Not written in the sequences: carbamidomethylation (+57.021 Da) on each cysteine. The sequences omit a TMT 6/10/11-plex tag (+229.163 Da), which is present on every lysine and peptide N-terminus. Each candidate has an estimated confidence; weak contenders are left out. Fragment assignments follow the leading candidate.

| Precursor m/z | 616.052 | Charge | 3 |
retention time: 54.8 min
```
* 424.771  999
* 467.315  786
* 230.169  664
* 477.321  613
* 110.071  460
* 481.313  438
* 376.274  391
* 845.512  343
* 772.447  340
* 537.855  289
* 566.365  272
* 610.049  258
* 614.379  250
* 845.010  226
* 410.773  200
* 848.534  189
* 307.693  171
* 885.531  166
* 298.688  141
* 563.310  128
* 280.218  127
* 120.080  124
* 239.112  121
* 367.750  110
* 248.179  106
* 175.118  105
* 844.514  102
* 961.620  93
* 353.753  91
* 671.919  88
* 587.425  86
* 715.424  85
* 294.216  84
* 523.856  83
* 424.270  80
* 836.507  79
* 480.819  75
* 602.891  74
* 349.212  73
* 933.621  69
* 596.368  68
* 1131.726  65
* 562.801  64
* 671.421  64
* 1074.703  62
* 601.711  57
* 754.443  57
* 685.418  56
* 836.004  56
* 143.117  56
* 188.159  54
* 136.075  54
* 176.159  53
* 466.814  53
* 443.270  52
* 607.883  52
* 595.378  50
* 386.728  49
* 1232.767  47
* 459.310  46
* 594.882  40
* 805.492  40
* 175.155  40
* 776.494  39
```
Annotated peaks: 376.274 [y1]; 477.321 [y2]; 614.379 [y3]; 307.693 [y3++]; 715.424 [y4]; 772.447 [y5]; 386.728 [y5++]; 885.531 [y6]; 443.270 [y6++]; 587.425 [b1]; 294.216 [b1++]; 367.750 [b2++]; 848.534 [b3]; 424.771 [b3++]; 961.620 [b4]; 481.313 [b4++]; 1074.703 [b5]; 537.855 [b5++]; 1131.726 [b6]; 566.365 [b6++]; 1232.767 [b7]; 685.418 [b8++]; 459.310 [y2-H2O]; 596.368 [y3-H2O]; 298.688 [y3-H2O++]; 349.212 [y4-H2O++]; 754.443 [y5-H2O]; 607.883 [b7-H2O++]; 933.621 [a4]; 610.049 [precursor-H2O+++]; 239.112 [internal TH]; 110.071 [imm. H]; 120.080 [imm. F]; 230.169 [tag ion]
Top candidate: KFNILGTHTK (confident, 99%)
Modifications: only the fixed ones; Calculated monoisotopic mass: 1845.1445 Da; Protein: Signal transducer and activator of transcription 1 (Stat1, P42225); Protein positions: 379-388

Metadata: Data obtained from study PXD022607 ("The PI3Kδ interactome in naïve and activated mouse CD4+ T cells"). Organism of origin: Mus musculus. Conditions of this sample: material: CD4+ T cell blasts; extract: streptavidin affinity purification; mixed: p110δ-AviTag vs control pull-down, unstimulated vs TCR-stimulated. Cleaved with trypsin. Fragmentation by HCD; spectra measured on Q Exactive Plus.